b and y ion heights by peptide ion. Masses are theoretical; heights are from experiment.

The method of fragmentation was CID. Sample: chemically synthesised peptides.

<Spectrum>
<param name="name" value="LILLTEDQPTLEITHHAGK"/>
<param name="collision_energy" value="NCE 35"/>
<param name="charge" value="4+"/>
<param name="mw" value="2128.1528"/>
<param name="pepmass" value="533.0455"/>
<moz>204.134 217.450 227.175 275.148 275.171 298.159 340.259 369.537 382.214 401.888 412.230 444.574 446.735 453.344 482.916 503.277 549.289 553.801 554.391 559.613 597.307 602.328 642.683 650.337 666.357 672.697 683.434 723.870 763.421 788.392 798.461 838.916 859.472 892.464 895.458 926.519 1106.595 1124.620</moz>
<I>1 3 376 8 8 4 199 5 12 495 5 23 37 239 98 64 8 175 184 444 371 999 7 5 114 35 75 177 3 91 67 382 1 1 12 74 2 1</I>
<ion>"y2" "y6^3" "b2" "y5^2" "y3" "y8^3" "b3" "y10^3" "y7^2" "y11^3" "y4" "y12^3" "y8^2" "b4" "y13^3" "y9^2" "y5" "y10^2" "b5" "y15^3" "y16^3" "y11^2" "b17^3" "y6" "y12^2" "y18^3" "b6" "y13^2" "y7" "y14^2" "b7" "y15^2" "b15^2" "y8" "y16^2" "b8" "y10" "b10"</ion>
</Spectrum>

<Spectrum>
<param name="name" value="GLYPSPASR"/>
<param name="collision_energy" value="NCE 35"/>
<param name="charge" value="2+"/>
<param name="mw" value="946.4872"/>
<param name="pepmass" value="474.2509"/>
<moz>171.113 175.119 215.624 259.140 262.151 307.666 333.188 334.176 389.198 430.241 431.229 445.740 517.273 518.261 614.326 615.314 686.351 773.383 777.389</moz>
<I>17 9 5 1 5 78 7 446 654 27 22 10 20 18 999 248 4 3 64</I>
<ion>"b2" "y1" "y4^2" "y5^2" "y2" "y6^2" "y3" "b3" "y7^2" "y4" "b4" "y8^2" "y5" "b5" "y6" "b6" "b7" "b8" "y7"</ion>
</Spectrum>

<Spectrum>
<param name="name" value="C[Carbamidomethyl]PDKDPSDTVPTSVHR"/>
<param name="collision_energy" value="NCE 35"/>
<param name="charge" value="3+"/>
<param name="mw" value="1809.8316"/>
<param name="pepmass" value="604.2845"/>
<moz>175.119 206.127 251.110 258.091 300.167 312.178 348.693 357.150 373.118 398.227 411.246 458.179 498.278 501.213 506.265 508.703 558.237 598.307 599.326 616.240 655.820 657.288 696.379 700.804 713.292 719.868 750.338 777.381 795.447 800.324 896.495 915.351 1011.522 1016.399 1098.554 1115.467</moz>
<I>12 3 15 25 34 31 330 16 24 17 32 86 86 121 71 178 673 485 49 72 25 21 999 33 26 21 56 57 53 28 22 53 18 51 21 130</I>
<ion>"y1" "y3^2" "b4^2" "b2" "y5^2" "y2" "y6^2" "b6^2" "b3" "y7^2" "y3" "b8^2" "y4" "b4" "y9^2" "b9^2" "b10^2" "y11^2" "y5" "b5" "y12^2" "b12^2" "y6" "b13^2" "b6" "y13^2" "b14^2" "y14^2" "y7" "b7" "y8" "b8" "y9" "b9" "y10" "b10"</ion>
</Spectrum>

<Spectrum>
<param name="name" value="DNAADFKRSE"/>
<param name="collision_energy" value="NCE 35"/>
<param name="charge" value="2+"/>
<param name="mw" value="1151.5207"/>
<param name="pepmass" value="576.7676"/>
<moz>230.077 235.092 301.114 333.682 372.151 391.194 391.196 426.714 459.725 462.233 487.178 503.241 519.254 519.289 634.247 666.357 762.342 781.384 852.421 918.443 923.458 1005.475</moz>
<I>190 18 169 49 48 202 202 113 55 296 69 56 999 999 40 380 2 373 286 17 90 2</I>
<ion>"b2" "y2" "b3" "y5^2" "b4" "y3" "y6^2" "y7^2" "b8^2" "y8^2" "b5" "b9^2" "y9^2" "y4" "b6" "y5" "b7" "y6" "y7" "b8" "y8" "b9"</ion>
</Spectrum>

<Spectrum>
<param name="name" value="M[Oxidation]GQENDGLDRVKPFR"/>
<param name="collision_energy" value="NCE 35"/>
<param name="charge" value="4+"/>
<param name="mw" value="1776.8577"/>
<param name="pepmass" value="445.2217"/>
<moz>175.119 183.117 205.064 210.124 216.139 268.173 274.171 306.515 322.187 323.705 333.123 344.210 363.217 401.756 419.240 439.574 453.882 459.269 462.165 482.588 486.233 515.811 525.274 535.256 544.322 547.335 566.738 576.208 601.836 616.272 646.404 658.857 680.320 691.235 723.378 748.257 802.380 802.505 861.341 976.368 1231.537</moz>
<I>28 6 29 50 5 149 14 19 23 14 40 29 754 210 170 37 4 159 29 331 17 86 158 18 999 70 28 39 182 17 8 16 7 50 27 13 1 1 1 6 2</I>
<ion>"y1" "y4^3" "b2" "y3^2" "y5^3" "y6^3" "y4^2" "y7^3" "y2" "y5^2" "b3" "y8^3" "y9^3" "y6^2" "y3" "y11^3" "b12^3" "y7^2" "b4" "y12^3" "b13^3" "y8^2" "y13^3" "b14^3" "y9^2" "y4" "b10^2" "b5" "y10^2" "b11^2" "y5" "y11^2" "b12^2" "b6" "y12^2" "b7" "b14^2" "y6" "b8" "b9" "b11"</ion>
</Spectrum>

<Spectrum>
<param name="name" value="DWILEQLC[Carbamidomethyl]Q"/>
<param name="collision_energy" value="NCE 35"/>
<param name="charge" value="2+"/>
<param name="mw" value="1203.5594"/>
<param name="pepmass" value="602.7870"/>
<moz>302.114 307.107 415.198 420.191 528.282 548.250 657.324 677.292 785.383 790.376 898.467 903.460 1058.498 1089.540</moz>
<I>147 280 358 498 482 999 898 626 538 321 404 41 304 1</I>
<ion>"b2" "y2" "b3" "y3" "b4" "y4" "b5" "y5" "b6" "y6" "b7" "y7" "b8" "y8"</ion>
</Spectrum>